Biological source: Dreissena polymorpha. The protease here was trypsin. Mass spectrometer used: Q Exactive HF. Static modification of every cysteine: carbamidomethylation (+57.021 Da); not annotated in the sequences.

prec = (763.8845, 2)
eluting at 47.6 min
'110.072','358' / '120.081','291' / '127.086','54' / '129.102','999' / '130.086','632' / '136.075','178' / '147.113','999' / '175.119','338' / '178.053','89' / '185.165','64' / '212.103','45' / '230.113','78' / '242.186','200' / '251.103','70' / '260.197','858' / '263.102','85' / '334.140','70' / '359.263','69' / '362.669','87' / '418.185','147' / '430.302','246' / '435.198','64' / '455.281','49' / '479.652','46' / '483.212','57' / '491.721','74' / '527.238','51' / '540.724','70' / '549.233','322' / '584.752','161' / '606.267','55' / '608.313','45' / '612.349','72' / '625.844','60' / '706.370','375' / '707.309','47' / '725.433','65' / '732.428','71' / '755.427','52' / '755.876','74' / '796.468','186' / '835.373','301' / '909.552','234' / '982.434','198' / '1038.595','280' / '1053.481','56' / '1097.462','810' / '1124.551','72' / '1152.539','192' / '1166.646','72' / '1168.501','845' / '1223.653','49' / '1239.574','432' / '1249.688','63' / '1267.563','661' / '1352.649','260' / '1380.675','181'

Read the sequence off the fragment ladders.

Taking the precursor at m/z 763.8845 with its charge of 2+, we get a neutral mass of 1525.754 Da.

y series read C-terminus first; origin at water plus a proton (19.018):
y1 147.113: +128.095 = K
y2 260.197: +113.084 = L/I
y3 359.263: +99.066 = V
y4 430.302: +71.039 = A
Whole peptide (MH+) minus the last y ion: 1096.46 = a gap that this step does not resolve

b series from the N-terminal end, starting value H+ (1.007):
b ion 435.198: +434.191 = a gap that this step does not resolve
b ion 606.267: +171.069 = a gap, perhaps G + N
b ion 707.309: +101.042 = T
b ion 835.373: +128.064 = Q
b ion 982.434: +147.061 = F
b ion 1097.462: +115.028 = D
b ion 1168.501: +71.039 = A
b ion 1267.563: +99.062 = V
The gap from the last b ion to the whole peptide (MH+, less water) is 241.19, which corresponds to a gap, perhaps K + L/I

From these steps alone: <gap 434.191><gap 171.069>TQFDAVLK. I and L are not distinguished.

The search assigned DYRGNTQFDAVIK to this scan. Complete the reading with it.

434.191 = DYR (calculated 434.191)
171.069 = GN (calculated 171.064)
Peptide mass: 1525.753 Da (calculated).

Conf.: very high
Ion assignments: 120.081 [Imm-F], 129.102 [y(1)-H2O], 130.086 [y(1)-NH3], 136.075 [Imm-Y], 147.113 [y(1)], 212.103 [TQ-H2O internal], 230.113 [TQ internal], 242.186 [y(2)-H2O], 251.103 [a(2)], 260.197 [y(2)], 263.102 [FD internal], 334.140 [FDA internal], 359.263 [y(3)], 418.185 [b(7)^2+], 430.302 [y(4)], 435.198 [b(3)], 483.212 [b(8)-NH3^2+], 491.721 [b(8)^2+], 540.724 [b(9)-NH3^2+], 549.233 [b(9)^2+], 584.752 [b(10)^2+], 606.267 [b(5)], 706.370 [y(12)^2+], 707.309 [b(6)], 835.373 [b(7)], 982.434 [b(8)], 1097.462 [b(9)], 1168.501 [b(10)], 1239.574 [a(11)], 1267.563 [b(11)]